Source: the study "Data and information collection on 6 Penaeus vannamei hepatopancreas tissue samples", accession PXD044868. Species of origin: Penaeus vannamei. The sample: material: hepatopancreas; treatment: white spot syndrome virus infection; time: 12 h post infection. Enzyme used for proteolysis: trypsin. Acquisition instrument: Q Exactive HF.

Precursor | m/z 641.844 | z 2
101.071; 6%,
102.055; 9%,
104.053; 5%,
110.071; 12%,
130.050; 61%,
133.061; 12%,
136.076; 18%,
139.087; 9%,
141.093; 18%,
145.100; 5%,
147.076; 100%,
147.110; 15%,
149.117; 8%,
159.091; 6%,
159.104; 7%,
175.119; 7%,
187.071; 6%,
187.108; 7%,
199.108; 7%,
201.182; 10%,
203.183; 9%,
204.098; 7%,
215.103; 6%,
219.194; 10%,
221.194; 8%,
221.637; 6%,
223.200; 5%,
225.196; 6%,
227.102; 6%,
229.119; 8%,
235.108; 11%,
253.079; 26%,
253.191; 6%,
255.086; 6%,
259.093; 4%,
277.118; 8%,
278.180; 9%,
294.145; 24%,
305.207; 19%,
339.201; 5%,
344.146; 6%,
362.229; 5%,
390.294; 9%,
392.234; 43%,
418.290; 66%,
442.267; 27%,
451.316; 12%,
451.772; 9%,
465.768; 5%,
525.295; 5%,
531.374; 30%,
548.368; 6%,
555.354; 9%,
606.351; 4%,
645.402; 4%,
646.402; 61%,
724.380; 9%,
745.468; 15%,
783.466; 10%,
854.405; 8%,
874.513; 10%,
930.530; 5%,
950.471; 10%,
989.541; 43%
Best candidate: [iTRAQ8plex]-LIDVEDFQ, probability 99%
PTMs: an iTRAQ 8-plex tag on the N-terminus
Molecular formula: C51[13C]7H91N12[15N]O19
Backbone bonds with an ion: 7 of 7
Source protein: Fibronectin type-III domain-containing protein (C7M84_009145, A0A3R7PHX2)
Residues whose order the peaks leave open: none
Marked peaks:
mz,ion
101.071,Q immonium
102.055,E immonium
130.050,y1-NH3
147.076,y1
187.108,internal DV-CO
215.103,internal DV
229.119,internal ID
277.118,y2-NH3
294.145,y2
390.294,a1
418.290,b1
531.374,b2
646.402,b3
745.468,b4
874.513,b5
989.541,b6